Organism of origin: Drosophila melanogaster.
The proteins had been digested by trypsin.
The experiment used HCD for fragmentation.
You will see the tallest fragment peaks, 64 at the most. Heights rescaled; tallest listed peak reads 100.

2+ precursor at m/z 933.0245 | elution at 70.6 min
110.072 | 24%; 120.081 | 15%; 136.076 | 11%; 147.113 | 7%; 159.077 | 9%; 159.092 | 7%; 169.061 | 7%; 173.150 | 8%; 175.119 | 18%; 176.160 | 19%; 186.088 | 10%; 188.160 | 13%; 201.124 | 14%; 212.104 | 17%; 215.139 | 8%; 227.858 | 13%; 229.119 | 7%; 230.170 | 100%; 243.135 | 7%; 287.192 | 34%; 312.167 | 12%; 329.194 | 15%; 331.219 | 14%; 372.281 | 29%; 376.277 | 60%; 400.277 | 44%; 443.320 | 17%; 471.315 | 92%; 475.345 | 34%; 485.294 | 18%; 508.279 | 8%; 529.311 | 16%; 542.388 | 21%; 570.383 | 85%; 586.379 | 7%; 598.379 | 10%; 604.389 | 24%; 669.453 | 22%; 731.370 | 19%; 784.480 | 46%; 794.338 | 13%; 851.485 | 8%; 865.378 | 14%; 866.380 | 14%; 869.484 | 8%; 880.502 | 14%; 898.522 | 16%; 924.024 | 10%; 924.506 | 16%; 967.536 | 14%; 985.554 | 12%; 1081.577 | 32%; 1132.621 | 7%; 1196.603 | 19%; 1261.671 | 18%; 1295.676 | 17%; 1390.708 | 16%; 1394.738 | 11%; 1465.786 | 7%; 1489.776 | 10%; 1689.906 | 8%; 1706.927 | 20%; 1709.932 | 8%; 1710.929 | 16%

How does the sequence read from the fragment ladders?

Precursor m/z 933.0245 at 2+ works out to 1864.034 Da neutral mass.

y series, read from the C-terminus, beginning at water plus a proton (19.018):
y1 376.277: +357.259 = K(+229.16)
y2 475.345: +99.068 = V
y3 604.389: +129.044 = E
y5 880.502: +276.113 = a gap that could be E + F
y6 967.536: +87.034 = S
y7 1081.577: +114.041 = N
y8 1196.603: +115.026 = D
y9 1295.676: +99.073 = V
y10 1394.738: +99.062 = V
y11 1465.786: +71.048 = A
From the last y ion up to MH+: 399.26 = a gap that could be A + V, or G + L/I, after taking off the terminal +229.16

From a start of one proton (1.007), the b ions read from the N-terminal end:
b1 287.192: +286.185 = G with the terminal +229.16
b2 400.277: +113.085 = L/I
b3 471.315: +71.038 = A
b4 570.383: +99.068 = V
b5 669.453: +99.070 = V
b6 784.480: +115.027 = D
b7 898.522: +114.042 = N
b8 985.554: +87.032 = S
b9 1132.621: +147.067 = F
b10 1261.671: +129.050 = a gap consistent with E
b11 1390.708: +129.037 = E
b12 1489.776: +99.068 = V
End of the b ladder to MH+ - H2O: 357.26 = K(+229.16)

Reading, N- to C-terminus: (tmt)-GLAVVDNSF[gap 129.050]EVK(tmt) (unresolved stretches are given as masses). I and L are not distinguished.

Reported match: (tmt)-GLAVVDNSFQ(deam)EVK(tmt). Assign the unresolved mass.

Q(deam) accounts for the 129.050 gap (calc. 129.043).
The peptide's calculated mass is 1864.035 Da.

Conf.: confident
Annotated peaks: 230.170 is tag ion, 471.315 is b3+, 570.383 is b4+, 376.277 is y1+, 784.480 is b6+, 400.277 is b2+, 287.192 is b1+, 475.345 is y2+, 1081.577 is y7+, 372.281 is a2+, 604.389 is y3+, 669.453 is b5+, 542.388 is a4+, 1196.603 is y8+, 1261.671 is b10+, 443.320 is a3+, 1295.676 is y9+, 924.506 is parent-NH3++, 1390.708 is b11+, 898.522 is b7+, 120.081 is immonium F, 967.536 is y6+, 201.124 is EV-CO internal, 880.502 is y5+, 985.554 is b8+, 1394.738 is y10+, 924.024 is parent-H2O++, 1489.776 is b12+, 229.119 is EV internal, 1465.786 is y11+, 586.379 is y3-H2O+, 1132.621 is b9+